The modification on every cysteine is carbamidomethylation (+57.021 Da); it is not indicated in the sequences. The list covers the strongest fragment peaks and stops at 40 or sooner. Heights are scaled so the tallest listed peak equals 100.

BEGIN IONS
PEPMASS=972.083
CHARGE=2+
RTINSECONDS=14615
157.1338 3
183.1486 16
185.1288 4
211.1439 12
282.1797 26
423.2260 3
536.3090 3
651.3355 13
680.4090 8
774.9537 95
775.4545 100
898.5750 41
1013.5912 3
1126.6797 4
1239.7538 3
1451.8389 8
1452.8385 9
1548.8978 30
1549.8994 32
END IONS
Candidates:
  ALPLPPDLLDPLLLSSLR, 90%
Molecular formula: C91H155N21O25 | Calculated monoisotopic mass: 1942.1503 Da | Cleavages seen: 8 of 17 | Precursor neutral mass: 1942.151 Da | Order taken from the database: A1-L2, P6-D7, P11-R18
Matched peaks: 157.1338 -> a2; 183.1486 -> internal LP-CO; 185.1288 -> b2; 211.1439 -> internal LP; 282.1797 -> b3; 423.2260 -> internal LPPD; 536.3090 -> internal PPDLL; 651.3355 -> internal PPDLLD; 774.9537 -> y14(2+); 775.4545 -> y14(2+) M+1; 898.5750 -> y8; 1013.5912 -> y9; 1126.6797 -> y10; 1239.7538 -> y11; 1451.8389 -> y13; 1452.8385 -> y13 M+1; 1548.8978 -> y14; 1549.8994 -> y14 M+1

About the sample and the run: The protein sample was treated with trypsin for digestion. Spectrometer: Q Exactive.